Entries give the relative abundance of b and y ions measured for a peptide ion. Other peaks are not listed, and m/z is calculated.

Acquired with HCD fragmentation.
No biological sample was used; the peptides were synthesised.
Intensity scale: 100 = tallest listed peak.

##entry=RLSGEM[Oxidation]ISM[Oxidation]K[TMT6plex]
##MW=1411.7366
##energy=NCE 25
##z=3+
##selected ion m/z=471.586
[262.159, 10%] "y2^2"|[270.192, 6%] "b2"|[305.675, 43%] "y3^2"|[345.666, 74%] "b6^2"|[357.224, 7%] "b3"|[362.217, 11%] "y4^2"|[376.276, 46%] "y1"|[402.208, 8%] "b7^2"|
[414.246, 4%] "b4"|[445.724, 33%] "b8^2"|[523.311, 59%] "y2"|[543.289, 42%] "b5"|[610.343, 100%] "y3"|[690.324, 96%] "b6"|[723.427, 13%] "y4"|[803.408, 28%] "b7"|
[890.440, 5%] "b8"
//

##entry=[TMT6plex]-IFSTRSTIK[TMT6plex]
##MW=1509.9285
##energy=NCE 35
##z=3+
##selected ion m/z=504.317
[245.184, 2%] "y2^2"|[343.254, 18%] "b1"|[376.276, 46%] "y1"|[417.274, 3%] "y5^2"|[417.755, 16%] "b5^2"|[461.271, 3%] "b6^2"|[467.798, 2%] "y6^2"|[489.360, 22%] "y2"|
[490.323, 15%] "b2"|[511.314, 4%] "y7^2"|[511.795, 5%] "b7^2"|[568.337, 4%] "b8^2"|[577.355, 34%] "b3"|[584.848, 22%] "y8^2"|[590.407, 17%] "y3"|[678.402, 100%] "b4"|
[1135.667, 1%] "b8"|[1168.689, 2%] "y8"
//

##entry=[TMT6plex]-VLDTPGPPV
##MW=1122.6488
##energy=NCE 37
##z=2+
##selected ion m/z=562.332
[118.086, 1%] "y1"|[215.139, 52%] "y2"|[312.192, 82%] "y3"|[329.239, 21%] "b1"|[369.213, 7%] "y4"|[442.323, 13%] "b2"|[466.266, 7%] "y5"|[557.350, 67%] "b3"|
[658.397, 57%] "b4"|[755.450, 6%] "b5"|[812.472, 100%] "b6"
//

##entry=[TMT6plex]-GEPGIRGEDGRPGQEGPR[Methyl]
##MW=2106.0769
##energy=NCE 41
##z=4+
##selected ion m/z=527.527
[172.108, 12%] "y3^2"|[189.135, 17%] "y1"|[286.187, 4%] "y2"|[287.192, 11%] "b1"|[343.209, 31%] "y3"|[377.696, 16%] "y7^2"|[416.234, 74%] "b2"|[420.250, 8%] "b6^2"|
[451.907, 11%] "b11^3"|[455.746, 3%] "y8^2"|[472.251, 12%] "y4"|[484.257, 100%] "y9^2"|[503.265, 2%] "b13^3"|[513.287, 12%] "b3"|[532.273, 1%] "y15^3"|[541.771, 11%] "y10^2"|
[545.952, 7%] "b14^3"|[564.624, 59%] "y16^3"|[570.308, 45%] "b4"|[570.796, 56%] "b9^2"|[588.966, 9%] "b15^3"|[599.307, 18%] "b10^2"|[600.310, 9%] "y5"|[607.973, 13%] "b16^3"|
[634.803, 31%] "y12^2"|[657.331, 18%] "y6"|[677.357, 2%] "b11^2"|[683.393, 6%] "b5"|[754.384, 42%] "y7"|[911.456, 2%] "b16^2"
//

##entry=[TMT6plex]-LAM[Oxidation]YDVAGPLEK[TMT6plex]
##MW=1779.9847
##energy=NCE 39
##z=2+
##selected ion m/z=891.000
[343.254, 97%] "b1"|[376.276, 96%] "y1"|[414.291, 83%] "b2"|[505.318, 40%] "y2"|[561.327, 17%] "b3"|[618.402, 6%] "y3"|[715.455, 58%] "y4"|[724.390, 4%] "b4"|
[772.477, 100%] "y5"|[839.417, 27%] "b5"|[843.514, 64%] "y6"|[938.485, 9%] "b6"|[942.582, 49%] "y7"|[1009.523, 9%] "b7"|[1057.609, 17%] "y8"|[1066.544, 5%] "b8"|
[1220.672, 14%] "y9"
//

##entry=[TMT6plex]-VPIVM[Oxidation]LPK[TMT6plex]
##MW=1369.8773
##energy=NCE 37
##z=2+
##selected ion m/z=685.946
[329.239, 100%] "b1"|[376.276, 7%] "y1"|[416.762, 1%] "y5^2"|[426.291, 3%] "b2"|[473.328, 87%] "y2"|[521.830, 4%] "y7^2"|[539.375, 8%] "b3"|[586.413, 13%] "y3"|
[638.444, 7%] "b4"|[733.448, 5%] "y4"|[785.479, 3%] "b5"|[832.516, 3%] "y5"|[898.563, 1%] "b6"|[1042.653, 9%] "y7"
//

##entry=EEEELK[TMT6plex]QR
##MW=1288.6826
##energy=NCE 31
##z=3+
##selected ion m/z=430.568
[175.119, 67%] "y1"|[259.092, 10%] "b2"|[303.178, 36%] "y2"|[330.721, 67%] "y3^2"|[387.263, 84%] "y4^2"|[451.785, 87%] "y5^2"|[516.306, 100%] "y6^2"|[580.827, 16%] "y7^2"
//

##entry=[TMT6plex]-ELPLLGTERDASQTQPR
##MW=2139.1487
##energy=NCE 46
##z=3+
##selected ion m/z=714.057
[175.119, 22%] "y1"|[272.172, 33%] "y2"|[315.172, 3%] "y5^2"|[359.213, 100%] "b1"|[400.230, 6%] "y3"|[472.297, 90%] "b2"|[501.278, 7%] "y4"|[529.771, 5%] "y9^2"|
[569.350, 16%] "b3"|[594.292, 2%] "y10^2"|[619.869, 1%] "b9^2"|[629.337, 4%] "y5"|[673.326, 2%] "y12^2"|[677.382, 4%] "b10^2"|[682.434, 33%] "b4"|[712.901, 1%] "b11^2"|
[716.369, 9%] "y6"|[729.868, 1%] "y13^2"|[756.417, 2%] "b12^2"|[787.406, 21%] "y7"|[795.518, 5%] "b5"|[820.446, 2%] "b13^2"|[834.937, 3%] "y15^2"|[852.539, 4%] "b6"|
[891.479, 1%] "y16^2"|[902.433, 9%] "y8"
//

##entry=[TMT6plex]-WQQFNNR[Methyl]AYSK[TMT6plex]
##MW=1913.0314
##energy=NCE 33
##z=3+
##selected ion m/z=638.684
[313.689, 7%] "y3^2"|[376.276, 41%] "y1"|[416.250, 57%] "b1"|[434.266, 22%] "y5^2"|[463.308, 75%] "y2"|[491.288, 10%] "y6^2"|[544.308, 36%] "b2"|[548.309, 14%] "y7^2"|
[609.323, 54%] "b7^2"|[621.843, 21%] "y8^2"|[626.371, 100%] "y3"|[644.841, 8%] "b8^2"|[672.367, 42%] "b3"|[685.873, 29%] "y9^2"|[697.408, 100%] "y4"|[749.902, 99%] "y10^2"|
[819.435, 16%] "b4"|[933.478, 41%] "b5"|[1047.521, 15%] "b6"
//

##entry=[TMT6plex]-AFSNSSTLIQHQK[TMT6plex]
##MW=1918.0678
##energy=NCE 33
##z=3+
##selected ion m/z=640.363
[301.207, 6%] "b1"|[321.200, 56%] "y3^2"|[376.276, 78%] "y1"|[385.230, 11%] "y4^2"|[441.772, 11%] "y5^2"|[448.276, 6%] "b2"|[504.334, 100%] "y2"|[649.351, 11%] "b4"|
[708.378, 6%] "b11^2"|[736.383, 11%] "b5"|[769.452, 44%] "y4"|[772.407, 11%] "b12^2"|[823.415, 17%] "b6"|[924.462, 44%] "b7"|[1037.547, 44%] "b8"|[1150.631, 17%] "b9"|
[1278.689, 11%] "b10"
//

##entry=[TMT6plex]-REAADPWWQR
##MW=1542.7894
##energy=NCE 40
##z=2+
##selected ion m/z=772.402
[175.119, 17%] "y1"|[303.178, 5%] "y2"|[386.271, 8%] "b1"|[386.711, 11%] "b5^2"|[435.238, 3%] "b6^2"|[489.257, 3%] "y3"|[515.314, 2%] "b2"|[528.277, 2%] "b7^2"|
[586.351, 2%] "b3"|[657.388, 6%] "b4"|[772.389, 100%] "y5"|[1055.547, 1%] "b7"
//